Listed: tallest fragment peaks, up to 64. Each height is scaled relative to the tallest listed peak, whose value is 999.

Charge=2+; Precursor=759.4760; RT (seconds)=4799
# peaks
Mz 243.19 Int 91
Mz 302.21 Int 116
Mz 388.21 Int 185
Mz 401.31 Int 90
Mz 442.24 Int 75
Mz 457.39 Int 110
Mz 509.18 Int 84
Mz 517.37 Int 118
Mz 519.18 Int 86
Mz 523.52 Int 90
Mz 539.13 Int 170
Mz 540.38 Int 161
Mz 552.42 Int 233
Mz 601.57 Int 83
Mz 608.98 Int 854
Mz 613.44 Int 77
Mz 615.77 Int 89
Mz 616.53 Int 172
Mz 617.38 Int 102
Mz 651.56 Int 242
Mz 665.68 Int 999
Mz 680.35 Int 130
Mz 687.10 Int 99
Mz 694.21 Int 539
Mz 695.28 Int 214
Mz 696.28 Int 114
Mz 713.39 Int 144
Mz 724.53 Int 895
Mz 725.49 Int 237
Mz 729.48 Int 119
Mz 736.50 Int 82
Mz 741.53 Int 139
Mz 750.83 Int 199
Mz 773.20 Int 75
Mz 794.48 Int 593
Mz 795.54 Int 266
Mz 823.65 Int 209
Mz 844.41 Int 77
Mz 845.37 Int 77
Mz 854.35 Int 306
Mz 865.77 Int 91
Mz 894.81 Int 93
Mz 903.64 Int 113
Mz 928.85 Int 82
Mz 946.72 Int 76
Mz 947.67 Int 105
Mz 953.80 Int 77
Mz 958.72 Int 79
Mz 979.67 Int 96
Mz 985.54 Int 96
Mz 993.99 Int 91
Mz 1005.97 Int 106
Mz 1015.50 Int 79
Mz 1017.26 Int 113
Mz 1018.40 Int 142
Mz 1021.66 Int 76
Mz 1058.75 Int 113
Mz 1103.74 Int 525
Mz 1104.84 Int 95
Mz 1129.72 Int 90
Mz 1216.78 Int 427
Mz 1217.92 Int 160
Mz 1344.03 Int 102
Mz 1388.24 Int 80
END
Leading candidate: RPDGIGVVPLVLLGL
Confidence: 99%
Matched intensity: 54% | Cleavages seen: 7 of 14 | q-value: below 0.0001 | Measured neutral mass: 1516.937 Da
Fragment annotation: 302.21 y3, 539.13 b5, 608.98 b12^2, 665.68 b13^2, 694.21 b14^2, 724.53 y7, 725.49 y7 M+1, 750.83 p-H2O^2, 794.48 b8, 795.54 b8 M+1, 823.65 y8, 979.67 y10, 1103.74 b11, 1104.84 b11 M+1, 1216.78 b12, 1217.92 b12 M+1

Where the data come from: The sample was taken from Cutibacterium granulosum DSM 20700. Digestion of the proteins employed trypsin. Run on Orbitrap Fusion Lumos, fragmented with CID. Fragment m/z values are accurate only to about 0.5.